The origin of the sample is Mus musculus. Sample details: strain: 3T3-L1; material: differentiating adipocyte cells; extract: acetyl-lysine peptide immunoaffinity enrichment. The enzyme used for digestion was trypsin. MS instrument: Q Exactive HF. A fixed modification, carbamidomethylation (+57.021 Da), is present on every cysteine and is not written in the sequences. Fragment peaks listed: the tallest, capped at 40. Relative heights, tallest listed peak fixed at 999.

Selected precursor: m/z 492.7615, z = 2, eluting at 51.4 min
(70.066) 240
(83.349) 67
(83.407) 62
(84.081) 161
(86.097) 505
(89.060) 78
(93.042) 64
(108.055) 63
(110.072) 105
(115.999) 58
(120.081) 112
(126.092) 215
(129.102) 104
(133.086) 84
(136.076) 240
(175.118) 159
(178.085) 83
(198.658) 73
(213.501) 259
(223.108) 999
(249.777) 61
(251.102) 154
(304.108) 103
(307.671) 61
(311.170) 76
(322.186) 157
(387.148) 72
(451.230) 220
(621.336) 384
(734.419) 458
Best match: SYLK[Acetyl]EFR
ID confidence: 99%
Chemical formula: C46H69N11O13; Mass error: +0.8 ppm; Explained intensity: 67%; Cleavages seen: 5 of 6; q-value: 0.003; Protein's organism: Mus musculus
Explained peaks:
* 175.118 = y1 +R
* 322.186 = y2 +F
* 451.230 = y3 +E
* 621.336 = y4 +K[Acetyl]
* 311.170 = y4++
* 734.419 = y5 +L
* 251.102 = b2 +SY
* 223.108 = a2
* 86.097 = Imm-L/I
* 120.081 = Imm-F
* 126.092 = Imm-K(ac)-NH3
* 136.076 = Imm-Y